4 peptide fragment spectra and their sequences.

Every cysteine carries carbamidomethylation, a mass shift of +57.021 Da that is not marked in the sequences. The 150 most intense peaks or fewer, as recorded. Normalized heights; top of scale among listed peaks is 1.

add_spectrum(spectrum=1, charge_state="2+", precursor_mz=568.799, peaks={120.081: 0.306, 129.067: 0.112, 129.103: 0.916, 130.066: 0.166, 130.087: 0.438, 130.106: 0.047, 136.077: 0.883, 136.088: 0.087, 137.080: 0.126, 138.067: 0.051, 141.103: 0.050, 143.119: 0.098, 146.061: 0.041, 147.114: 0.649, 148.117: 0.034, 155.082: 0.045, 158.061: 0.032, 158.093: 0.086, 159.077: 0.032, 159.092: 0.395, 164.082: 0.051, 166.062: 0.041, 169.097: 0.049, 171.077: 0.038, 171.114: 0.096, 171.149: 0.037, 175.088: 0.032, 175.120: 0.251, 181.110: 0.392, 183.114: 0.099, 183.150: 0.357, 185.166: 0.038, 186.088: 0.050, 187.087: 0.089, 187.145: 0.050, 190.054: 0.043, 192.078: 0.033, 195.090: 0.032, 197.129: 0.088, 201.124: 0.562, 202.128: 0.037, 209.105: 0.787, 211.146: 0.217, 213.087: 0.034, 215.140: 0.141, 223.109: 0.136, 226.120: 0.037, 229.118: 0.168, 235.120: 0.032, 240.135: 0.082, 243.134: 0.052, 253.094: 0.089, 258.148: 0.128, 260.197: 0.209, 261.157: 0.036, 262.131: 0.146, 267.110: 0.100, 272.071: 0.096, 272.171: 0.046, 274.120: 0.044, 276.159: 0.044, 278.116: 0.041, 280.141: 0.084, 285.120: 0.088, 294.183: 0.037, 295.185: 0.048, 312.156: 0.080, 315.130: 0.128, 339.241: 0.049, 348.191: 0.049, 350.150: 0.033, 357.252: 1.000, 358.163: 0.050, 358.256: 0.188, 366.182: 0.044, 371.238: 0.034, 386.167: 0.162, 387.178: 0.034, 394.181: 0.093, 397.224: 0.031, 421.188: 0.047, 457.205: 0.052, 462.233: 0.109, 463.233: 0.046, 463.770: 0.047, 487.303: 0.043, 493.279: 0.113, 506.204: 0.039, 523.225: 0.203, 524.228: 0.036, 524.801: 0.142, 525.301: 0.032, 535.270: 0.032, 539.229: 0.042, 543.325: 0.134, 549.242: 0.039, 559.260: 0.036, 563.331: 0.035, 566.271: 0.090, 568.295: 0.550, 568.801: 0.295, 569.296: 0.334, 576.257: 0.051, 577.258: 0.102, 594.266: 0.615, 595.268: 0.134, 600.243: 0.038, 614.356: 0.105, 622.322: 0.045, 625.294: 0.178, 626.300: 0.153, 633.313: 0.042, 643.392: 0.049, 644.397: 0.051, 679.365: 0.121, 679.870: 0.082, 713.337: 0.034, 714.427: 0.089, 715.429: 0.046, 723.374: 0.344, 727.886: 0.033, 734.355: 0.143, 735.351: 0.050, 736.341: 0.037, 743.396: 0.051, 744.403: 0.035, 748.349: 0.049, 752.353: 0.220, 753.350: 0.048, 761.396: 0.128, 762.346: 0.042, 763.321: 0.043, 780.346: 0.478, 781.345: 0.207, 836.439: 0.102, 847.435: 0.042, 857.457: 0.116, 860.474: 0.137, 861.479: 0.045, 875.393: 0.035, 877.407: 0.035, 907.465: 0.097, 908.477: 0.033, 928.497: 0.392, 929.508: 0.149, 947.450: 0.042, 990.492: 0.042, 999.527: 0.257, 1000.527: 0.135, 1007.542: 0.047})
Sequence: HAANEAWPLK (prob. 0.99)
Modified residues: none
Molecular formula: C52H77N15O14
Neutral mass: 1135.583 Da
Labelled peaks:
ion	m/z
y1-H2O	129.103
y1-NH3	130.087
y1-H2O isotope	130.106
y1	147.114
y1 isotope	148.117
internal-AN-CO	158.093
immonium W	159.092
a2	181.110
internal-PL-CO	183.150
internal-AN	186.088
b2	209.105
internal-PL	211.146
y2	260.197
b3-H2O	262.131
b3	280.141
internal-ANE	315.130
y3-H2O	339.241
y3	357.252
y3 isotope	358.256
internal-AANE	386.167
b4	394.181
internal-WPL	397.224
b5-NH3	506.204
b5	523.225
b5 isotope	524.228
y4	543.325
a6	566.271
precursor²⁺	568.801
b6-H2O	576.257
b6	594.266
b6 isotope	595.268
y5	614.356
y6	743.396
y6 isotope	744.403
a7	752.353
a7 isotope	753.350
b7-H2O	762.346
b7-NH3	763.321
b7	780.346
b7 isotope	781.345
y7	857.457
b8	877.407
y8	928.497
y8 isotope	929.508
b9	990.492
y9	999.527
y9 isotope	1000.527

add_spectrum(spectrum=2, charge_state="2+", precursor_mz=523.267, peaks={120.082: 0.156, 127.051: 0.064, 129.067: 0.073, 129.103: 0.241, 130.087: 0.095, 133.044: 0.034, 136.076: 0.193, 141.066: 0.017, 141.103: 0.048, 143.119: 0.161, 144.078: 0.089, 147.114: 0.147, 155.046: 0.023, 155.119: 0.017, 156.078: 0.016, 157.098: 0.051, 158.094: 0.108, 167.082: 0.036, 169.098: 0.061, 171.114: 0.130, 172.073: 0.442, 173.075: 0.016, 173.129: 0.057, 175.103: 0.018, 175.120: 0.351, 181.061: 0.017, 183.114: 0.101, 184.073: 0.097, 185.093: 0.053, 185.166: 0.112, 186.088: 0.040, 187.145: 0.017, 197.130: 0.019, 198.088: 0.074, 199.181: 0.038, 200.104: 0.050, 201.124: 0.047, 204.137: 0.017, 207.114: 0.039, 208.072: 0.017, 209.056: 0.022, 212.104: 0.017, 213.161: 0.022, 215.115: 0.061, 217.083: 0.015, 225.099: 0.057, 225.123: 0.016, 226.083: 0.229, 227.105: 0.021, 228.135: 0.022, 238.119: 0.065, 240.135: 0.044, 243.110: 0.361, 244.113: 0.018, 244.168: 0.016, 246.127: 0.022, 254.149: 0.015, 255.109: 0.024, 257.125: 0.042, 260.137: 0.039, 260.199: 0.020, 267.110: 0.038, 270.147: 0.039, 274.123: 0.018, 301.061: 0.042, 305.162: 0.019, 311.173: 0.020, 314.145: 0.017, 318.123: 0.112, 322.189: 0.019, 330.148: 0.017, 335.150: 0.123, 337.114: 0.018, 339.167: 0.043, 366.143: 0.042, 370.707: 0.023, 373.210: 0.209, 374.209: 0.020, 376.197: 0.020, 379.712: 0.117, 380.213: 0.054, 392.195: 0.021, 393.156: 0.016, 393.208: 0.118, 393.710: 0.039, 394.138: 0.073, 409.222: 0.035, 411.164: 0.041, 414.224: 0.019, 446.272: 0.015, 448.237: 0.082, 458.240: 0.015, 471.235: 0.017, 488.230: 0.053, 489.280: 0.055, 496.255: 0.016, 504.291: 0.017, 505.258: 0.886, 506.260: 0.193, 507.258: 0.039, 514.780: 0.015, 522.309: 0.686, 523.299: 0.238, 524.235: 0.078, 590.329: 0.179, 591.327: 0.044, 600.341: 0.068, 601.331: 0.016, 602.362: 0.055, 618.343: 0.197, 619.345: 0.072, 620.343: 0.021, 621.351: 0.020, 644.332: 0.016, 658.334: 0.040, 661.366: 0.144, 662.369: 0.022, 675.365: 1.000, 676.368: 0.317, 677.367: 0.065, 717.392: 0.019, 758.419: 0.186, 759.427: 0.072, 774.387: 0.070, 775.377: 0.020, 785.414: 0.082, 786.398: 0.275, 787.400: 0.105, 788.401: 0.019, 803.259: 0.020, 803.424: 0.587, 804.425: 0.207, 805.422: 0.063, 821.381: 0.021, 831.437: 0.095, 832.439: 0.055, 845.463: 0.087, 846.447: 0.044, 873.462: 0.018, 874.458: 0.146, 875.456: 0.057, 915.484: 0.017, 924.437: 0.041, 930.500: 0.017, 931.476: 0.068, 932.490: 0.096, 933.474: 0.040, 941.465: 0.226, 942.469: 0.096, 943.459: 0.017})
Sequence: NGAQGIGLCR (prob. 0.99)
Modified residues: only the fixed ones
Molecular formula: C41H72N16O14S
Neutral mass: 1044.519 Da
Labelled peaks:
ion	m/z
internal-GA	129.067
immonium C(cam)	133.044
internal-GI-CO	143.119
a2	144.078
b2-NH3	155.046
y1-NH3	158.094
internal-GI	171.114
b2	172.073
b2 isotope	173.075
y1	175.120
internal-QG	186.088
internal-AQ	200.104
a3	215.115
b3-H2O	225.099
b3-NH3	226.083
internal-GIG	228.135
b3	243.110
b3 isotope	244.113
internal-LC-CO	246.127
internal-GAQ	257.125
internal-LC	274.123
internal-GAQG	314.145
y2-NH3	318.123
y2	335.150
b5-NH3	411.164
y3	448.237
y4-NH3	488.230
y4	505.258
y4 isotope	506.260
y5	618.343
y5 isotope	619.345
y5 2nd isotope	620.343
y6-NH3	658.334
y6	675.365
y6 isotope	676.368
y6 2nd isotope	677.367
y7-NH3	786.398
y7-NH3 isotope	787.400
y7-NH3 2nd isotope	788.401
y7	803.424
y7 isotope	804.425
y7 2nd isotope	805.422
y8	874.458
y8 isotope	875.456
y9	931.476

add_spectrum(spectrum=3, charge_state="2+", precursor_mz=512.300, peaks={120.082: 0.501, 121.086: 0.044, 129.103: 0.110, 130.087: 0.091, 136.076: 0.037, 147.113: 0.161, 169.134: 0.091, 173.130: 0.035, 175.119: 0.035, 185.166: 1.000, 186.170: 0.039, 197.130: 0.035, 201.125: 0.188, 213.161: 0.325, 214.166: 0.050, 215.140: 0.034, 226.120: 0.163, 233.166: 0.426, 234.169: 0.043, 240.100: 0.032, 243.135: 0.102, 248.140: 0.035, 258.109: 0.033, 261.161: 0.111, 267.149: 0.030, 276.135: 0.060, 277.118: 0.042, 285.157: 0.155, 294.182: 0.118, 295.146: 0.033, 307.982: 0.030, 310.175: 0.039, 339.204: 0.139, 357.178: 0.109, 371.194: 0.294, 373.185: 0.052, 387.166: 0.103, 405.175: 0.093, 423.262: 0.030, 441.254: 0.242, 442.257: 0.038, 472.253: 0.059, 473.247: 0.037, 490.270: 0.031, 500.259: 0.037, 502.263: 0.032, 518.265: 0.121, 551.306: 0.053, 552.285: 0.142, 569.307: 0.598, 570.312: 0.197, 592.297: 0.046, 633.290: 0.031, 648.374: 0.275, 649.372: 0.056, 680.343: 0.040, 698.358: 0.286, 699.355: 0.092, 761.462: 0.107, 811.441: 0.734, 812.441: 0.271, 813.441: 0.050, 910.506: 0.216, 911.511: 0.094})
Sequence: IVIEQFFK (prob. 0.99)
Modified residues: none
Molecular formula: C51H78N10O12
Neutral mass: 1022.585 Da
Labelled peaks:
ion	m/z
immonium F	120.082
immonium F isotope	121.086
y1-H2O	129.103
y1-NH3	130.087
y1	147.113
a2	185.166
a2 isotope	186.170
b2	213.161
b2 isotope	214.166
internal-IE-CO	215.140
internal-EQ-H2O	240.100
internal-IE	243.135
internal-QF-CO	248.140
internal-EQ	258.109
internal-FF-CO	267.149
internal-QF	276.135
y4²⁺	285.157
y2	294.182
internal-FF	295.146
internal-IEQ	371.194
internal-EQF-H2O	387.166
internal-EQF	405.175
y3	441.254
y3 isotope	442.257
internal-IEQF	518.265
y4-NH3	552.285
y4	569.307
y4 isotope	570.312
y5-H2O	680.343
y5	698.358
y5 isotope	699.355
y6	811.441
y6 isotope	812.441
y6 2nd isotope	813.441
y7	910.506
y7 isotope	911.511

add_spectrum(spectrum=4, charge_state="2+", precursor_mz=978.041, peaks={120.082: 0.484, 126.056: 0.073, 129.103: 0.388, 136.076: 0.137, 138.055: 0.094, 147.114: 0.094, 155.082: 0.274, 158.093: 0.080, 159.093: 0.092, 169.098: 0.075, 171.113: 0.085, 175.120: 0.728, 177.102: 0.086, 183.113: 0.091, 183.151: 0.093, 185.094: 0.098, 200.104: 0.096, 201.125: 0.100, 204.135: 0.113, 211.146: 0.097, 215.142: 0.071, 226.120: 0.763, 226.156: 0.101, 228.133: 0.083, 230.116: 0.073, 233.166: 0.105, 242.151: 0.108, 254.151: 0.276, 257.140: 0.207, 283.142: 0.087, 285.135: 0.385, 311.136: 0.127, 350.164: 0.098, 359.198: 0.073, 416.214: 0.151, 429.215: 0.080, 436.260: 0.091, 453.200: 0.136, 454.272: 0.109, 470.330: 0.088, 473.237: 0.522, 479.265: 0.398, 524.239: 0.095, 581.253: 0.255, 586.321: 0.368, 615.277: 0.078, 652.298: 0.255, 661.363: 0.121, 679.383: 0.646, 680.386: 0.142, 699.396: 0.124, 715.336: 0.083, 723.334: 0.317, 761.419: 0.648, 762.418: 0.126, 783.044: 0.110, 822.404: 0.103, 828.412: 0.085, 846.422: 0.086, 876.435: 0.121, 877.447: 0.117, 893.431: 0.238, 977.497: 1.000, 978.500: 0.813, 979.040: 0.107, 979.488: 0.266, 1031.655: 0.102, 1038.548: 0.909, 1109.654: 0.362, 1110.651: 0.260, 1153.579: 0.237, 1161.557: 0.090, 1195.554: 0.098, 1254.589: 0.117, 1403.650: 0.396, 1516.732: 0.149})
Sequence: HFM[+15.9949]LSTLPTLVILGPDGK (prob. 0.90)
Modified residues: oxidation on M3
Molecular formula: C90H147N21O25S
Neutral mass: 1954.067 Da
Labelled peaks:
ion	m/z
immonium F	120.082
y1-H2O	129.103
y1	147.114
y2	204.135
a2	257.140
b2	285.135
y4	416.214
y5	473.237
y6	586.321
y7	699.396
b6-H2O	715.336
b14-H2O²⁺	761.419
b7-H2O	828.412
b7	846.422
y11	1109.654
y11 isotope	1110.651

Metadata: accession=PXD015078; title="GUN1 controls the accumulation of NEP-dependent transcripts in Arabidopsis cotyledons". Organism: Arabidopsis thaliana. Proteolysis: trypsin. The instrument was Q Exactive.